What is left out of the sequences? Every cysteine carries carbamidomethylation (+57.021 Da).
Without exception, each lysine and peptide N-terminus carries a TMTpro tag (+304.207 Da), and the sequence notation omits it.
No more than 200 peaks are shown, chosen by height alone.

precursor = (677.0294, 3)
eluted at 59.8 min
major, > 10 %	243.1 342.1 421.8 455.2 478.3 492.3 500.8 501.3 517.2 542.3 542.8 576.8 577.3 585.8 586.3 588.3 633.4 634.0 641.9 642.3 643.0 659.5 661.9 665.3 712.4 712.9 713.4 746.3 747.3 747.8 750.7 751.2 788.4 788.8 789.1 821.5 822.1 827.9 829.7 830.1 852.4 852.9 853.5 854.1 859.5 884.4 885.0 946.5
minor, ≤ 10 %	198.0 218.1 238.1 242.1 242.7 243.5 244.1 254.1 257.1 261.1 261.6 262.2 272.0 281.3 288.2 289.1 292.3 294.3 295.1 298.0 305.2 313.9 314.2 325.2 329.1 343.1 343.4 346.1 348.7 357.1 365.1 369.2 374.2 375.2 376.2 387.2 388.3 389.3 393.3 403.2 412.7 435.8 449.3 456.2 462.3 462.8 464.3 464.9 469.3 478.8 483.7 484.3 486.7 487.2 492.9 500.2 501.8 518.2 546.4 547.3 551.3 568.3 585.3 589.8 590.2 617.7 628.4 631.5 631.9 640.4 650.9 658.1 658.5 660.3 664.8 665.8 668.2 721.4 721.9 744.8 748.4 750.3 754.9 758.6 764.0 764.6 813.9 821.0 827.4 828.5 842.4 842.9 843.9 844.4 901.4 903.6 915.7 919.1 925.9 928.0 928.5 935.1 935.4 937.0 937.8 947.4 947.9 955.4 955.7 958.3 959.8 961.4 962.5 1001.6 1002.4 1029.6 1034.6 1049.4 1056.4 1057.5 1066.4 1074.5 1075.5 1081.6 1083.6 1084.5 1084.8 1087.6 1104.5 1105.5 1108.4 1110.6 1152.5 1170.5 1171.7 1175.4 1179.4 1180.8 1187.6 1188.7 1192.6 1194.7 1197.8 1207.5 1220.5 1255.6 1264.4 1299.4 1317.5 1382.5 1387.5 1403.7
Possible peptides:
1. AHLSELQSIASANGGNR [99%]
Formula: C78[13C]7H142N26[15N]2O29; Calculated mass: 2028.0673 Da; Intensity explained: 25%; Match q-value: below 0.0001; Protein match: Aminopeptidase Y (Arg, Lys, Leu preference) (KY5_4733c, A0A291QDH2); Protein positions: 55-71; Observed mass: 2028.066 Da; Stretches of unproven order: H2-S4, E5-L6, A10-S11, G14-R17
Assignments: 403.2 y4, 478.3 b6 2+, 517.2 y5, 518.2 y5 isotope, 542.3 b7 2+, 576.8 b8-H2O 2+, 588.3 y6, 633.4 b9-H2O 2+, 642.3 b9 2+, 712.4 b11-H2O 2+, 713.4 b4, 721.4 b11 2+, 746.3 y8, 747.3 y8 isotope, 813.9 b13 2+, 827.9 y16 2+, 859.5 y9, 946.5 y10, 947.4 y10 isotope, 955.4 b6, 1074.5 y11, 1075.5 y11 isotope

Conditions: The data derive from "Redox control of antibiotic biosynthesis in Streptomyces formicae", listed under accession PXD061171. Organism of origin: Streptomyces formicae. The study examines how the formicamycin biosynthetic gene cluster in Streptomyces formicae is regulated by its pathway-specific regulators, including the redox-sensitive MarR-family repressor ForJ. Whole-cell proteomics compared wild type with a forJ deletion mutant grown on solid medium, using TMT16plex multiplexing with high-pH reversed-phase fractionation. Recorded for this sample: material: whole-cell biomass; medium: SFM agar; time: 5 days growth. Proteins were cut into peptides with trypsin. Tandem mass spectra were obtained on Orbitrap Eclipse by means of CID fragmentation. Fragment m/z values are accurate only to about 0.5.